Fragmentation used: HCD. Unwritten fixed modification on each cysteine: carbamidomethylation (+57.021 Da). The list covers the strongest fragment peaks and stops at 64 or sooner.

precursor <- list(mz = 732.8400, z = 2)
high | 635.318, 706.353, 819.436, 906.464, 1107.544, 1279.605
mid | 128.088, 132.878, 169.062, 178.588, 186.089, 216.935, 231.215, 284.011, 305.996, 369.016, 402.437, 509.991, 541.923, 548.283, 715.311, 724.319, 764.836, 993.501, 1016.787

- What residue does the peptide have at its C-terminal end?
  Residue: arginine (R).

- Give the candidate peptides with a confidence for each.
  1) GQGDGGSSLASGSTQR 0.90

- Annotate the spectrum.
  706.353 → y7
635.318 → y6
906.464 → y9
1279.605 → y14
1107.544 → y12
819.436 → y8
993.501 → y10
724.319 → prec-NH3++
548.283 → y5
169.062 → b2-NH3
186.089 → b2